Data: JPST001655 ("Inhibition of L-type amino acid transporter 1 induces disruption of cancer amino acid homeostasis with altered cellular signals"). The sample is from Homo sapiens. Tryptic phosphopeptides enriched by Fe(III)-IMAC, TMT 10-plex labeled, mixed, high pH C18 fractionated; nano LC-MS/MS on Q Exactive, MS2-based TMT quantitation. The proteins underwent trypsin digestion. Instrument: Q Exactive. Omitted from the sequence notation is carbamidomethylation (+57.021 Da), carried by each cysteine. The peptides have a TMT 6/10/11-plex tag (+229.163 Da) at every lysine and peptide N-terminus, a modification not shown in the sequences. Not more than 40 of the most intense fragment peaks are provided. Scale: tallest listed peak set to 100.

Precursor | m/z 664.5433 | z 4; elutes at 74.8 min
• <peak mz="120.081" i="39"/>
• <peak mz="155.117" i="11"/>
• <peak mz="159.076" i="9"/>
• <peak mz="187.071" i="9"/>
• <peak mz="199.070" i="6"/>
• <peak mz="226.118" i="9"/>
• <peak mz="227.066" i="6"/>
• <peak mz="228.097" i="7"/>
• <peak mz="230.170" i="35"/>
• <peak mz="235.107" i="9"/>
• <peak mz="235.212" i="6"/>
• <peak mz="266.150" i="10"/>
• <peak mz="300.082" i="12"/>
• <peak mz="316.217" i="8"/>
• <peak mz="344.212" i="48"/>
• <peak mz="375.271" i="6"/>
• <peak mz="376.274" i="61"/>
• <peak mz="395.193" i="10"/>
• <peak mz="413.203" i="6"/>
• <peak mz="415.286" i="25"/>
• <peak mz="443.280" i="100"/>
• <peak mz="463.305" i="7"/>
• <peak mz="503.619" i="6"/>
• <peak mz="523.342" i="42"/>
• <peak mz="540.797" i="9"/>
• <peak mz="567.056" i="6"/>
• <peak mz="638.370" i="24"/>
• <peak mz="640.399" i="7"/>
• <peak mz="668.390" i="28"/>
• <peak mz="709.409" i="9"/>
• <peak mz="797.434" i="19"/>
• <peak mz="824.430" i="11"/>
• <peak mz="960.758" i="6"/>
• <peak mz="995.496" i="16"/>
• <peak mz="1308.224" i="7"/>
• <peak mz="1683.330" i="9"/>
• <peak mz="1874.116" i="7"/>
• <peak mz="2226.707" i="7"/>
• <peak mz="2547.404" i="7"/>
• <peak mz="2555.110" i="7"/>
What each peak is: 443.280 = b2 | 376.274 = y1 | 344.212 = b1 | 523.342 = y2 | 120.081 = imm. F | 230.170 = whole tag | 668.390 = b4 | 415.286 = a2 | 638.370 = y3 | 797.434 = b5 | 995.496 = b7-H3PO4 | 824.430 = y5 | 226.118 = int. PQ | 187.071 = int. DA | 709.409 = y4 | 159.076 = int. DA-CO | 316.217 = a1 | 640.399 = a4
Candidate peptides:
1. NVPQEES(ph)LEDS(ph)DVDADFK	firm, 99%
Modifications: phosphorylation on S7 and phosphorylation on S11; Theoretical neutral mass: 2654.1444 Da; Matched intensity: 75%; Cleavages seen: 9 of 17; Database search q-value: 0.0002; From protein: Importin subunit alpha-4 (KPNA3, O00505); Location: 50-67; Order taken from the database: P3-Q4, E6-V13